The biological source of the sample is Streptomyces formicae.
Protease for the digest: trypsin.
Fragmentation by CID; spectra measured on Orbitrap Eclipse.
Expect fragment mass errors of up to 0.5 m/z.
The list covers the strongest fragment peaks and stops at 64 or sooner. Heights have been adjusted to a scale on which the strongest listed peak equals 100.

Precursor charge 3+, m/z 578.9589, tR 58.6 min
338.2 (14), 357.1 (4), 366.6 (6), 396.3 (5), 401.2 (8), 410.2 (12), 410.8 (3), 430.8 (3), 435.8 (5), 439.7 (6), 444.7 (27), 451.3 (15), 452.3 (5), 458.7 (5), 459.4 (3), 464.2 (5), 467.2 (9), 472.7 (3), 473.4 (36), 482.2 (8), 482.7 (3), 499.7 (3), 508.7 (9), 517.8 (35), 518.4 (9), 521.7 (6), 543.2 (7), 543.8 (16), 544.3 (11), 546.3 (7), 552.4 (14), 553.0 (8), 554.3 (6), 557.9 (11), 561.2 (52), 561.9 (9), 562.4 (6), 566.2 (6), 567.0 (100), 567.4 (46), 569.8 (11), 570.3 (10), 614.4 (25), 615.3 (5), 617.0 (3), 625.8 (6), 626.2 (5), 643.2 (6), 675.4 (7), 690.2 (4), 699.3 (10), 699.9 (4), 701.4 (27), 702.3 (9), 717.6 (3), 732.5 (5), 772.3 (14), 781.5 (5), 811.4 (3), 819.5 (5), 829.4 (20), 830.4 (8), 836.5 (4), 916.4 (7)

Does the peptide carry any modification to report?
Yes. What should be reported: a TMTpro tag on the N-terminus.

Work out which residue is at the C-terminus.
R (arginine).

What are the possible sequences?
#1 (tmtpro)-LQEGSSGASFEYR (prob. 99%)

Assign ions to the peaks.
[(561.2, "b9²⁺"), (473.4, "b7-H2O²⁺"), (517.8, "b8²⁺"), (701.4, "y5"), (614.4, "y4"), (829.4, "y7"), (772.3, "y6"), (552.4, "b9-H2O²⁺"), (338.2, "y2"), (699.3, "b11²⁺"), (518.4, "a2"), (702.3, "y5 isotope"), (467.2, "y3"), (830.4, "y7 isotope"), (546.3, "b2"), (675.4, "b3"), (916.4, "y8"), (458.7, "y8²⁺"), (732.5, "b4"), (819.5, "b5"), (615.3, "y4 isotope")]

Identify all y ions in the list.
y2, y3, y4, y5, y6, y7 and y8.

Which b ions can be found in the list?
b2, b3, b4, b5, b8, b9 and b11.

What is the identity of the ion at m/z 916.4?
The identity of the m/z 916.4 peak is y8: the last 8 residues (SGASFEYR), charge 1+.